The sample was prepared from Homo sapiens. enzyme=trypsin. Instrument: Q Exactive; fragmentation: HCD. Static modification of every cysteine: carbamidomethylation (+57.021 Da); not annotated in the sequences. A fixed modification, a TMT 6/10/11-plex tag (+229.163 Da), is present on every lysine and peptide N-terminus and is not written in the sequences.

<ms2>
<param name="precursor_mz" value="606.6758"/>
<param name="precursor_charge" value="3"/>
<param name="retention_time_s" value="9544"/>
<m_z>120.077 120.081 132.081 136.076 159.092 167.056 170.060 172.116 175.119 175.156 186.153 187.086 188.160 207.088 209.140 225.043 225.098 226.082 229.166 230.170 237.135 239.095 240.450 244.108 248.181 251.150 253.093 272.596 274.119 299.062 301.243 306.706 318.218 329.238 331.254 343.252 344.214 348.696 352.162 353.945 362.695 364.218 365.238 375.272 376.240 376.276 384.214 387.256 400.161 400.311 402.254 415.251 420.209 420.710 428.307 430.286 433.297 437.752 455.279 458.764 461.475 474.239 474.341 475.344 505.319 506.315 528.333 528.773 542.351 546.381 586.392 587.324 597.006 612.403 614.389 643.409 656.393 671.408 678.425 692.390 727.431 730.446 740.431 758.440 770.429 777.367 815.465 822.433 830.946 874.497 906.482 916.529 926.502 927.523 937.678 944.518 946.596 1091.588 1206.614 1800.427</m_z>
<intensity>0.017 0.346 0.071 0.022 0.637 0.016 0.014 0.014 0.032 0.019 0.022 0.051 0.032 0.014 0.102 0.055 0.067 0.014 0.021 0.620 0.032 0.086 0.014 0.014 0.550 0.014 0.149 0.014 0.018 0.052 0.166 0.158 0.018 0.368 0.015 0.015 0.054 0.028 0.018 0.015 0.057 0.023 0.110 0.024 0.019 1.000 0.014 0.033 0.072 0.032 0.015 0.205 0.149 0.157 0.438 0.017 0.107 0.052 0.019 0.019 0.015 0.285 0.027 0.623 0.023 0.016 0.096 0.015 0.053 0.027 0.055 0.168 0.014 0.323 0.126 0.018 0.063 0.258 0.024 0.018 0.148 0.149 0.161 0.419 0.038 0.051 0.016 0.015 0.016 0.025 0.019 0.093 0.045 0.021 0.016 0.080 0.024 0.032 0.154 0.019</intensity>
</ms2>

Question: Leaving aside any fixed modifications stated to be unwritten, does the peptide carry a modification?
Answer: No, nothing to report.

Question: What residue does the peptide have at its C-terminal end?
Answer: Lysine (K).

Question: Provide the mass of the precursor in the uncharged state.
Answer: Taking the proton mass 1.00728 off the m/z and then multiplying by 3 gives 1817.006 Da.

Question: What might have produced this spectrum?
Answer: VVWGSWFDHVK
Estimated confidence: secure, 99%
Competing matches: none found

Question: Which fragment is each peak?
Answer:
mz,ion
120.081,immonium F
159.092,immonium W
209.140,internal HV-CO
225.098,internal DH-CO
230.170,whole tag
237.135,internal HV
244.108,internal WG
253.093,internal DH
274.119,internal SW
301.243,a1
306.706,y3++
329.238,b1
352.162,internal DHV
364.218,y4++
376.276,y1
400.161,internal FDH
400.311,a2
428.307,b2
437.752,y5++
475.344,y2
586.392,a3
612.403,y3
614.389,b3
643.409,a4
671.408,b4
727.431,y4
730.446,a5
740.431,b5-H2O
758.440,b5
874.497,y5
916.529,a6
926.502,b6-H2O
944.518,b6
1091.588,b7
1206.614,b8

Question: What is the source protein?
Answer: Sulfotransferase 1C2 (SULT1C2, O00338), residues 168 to 178.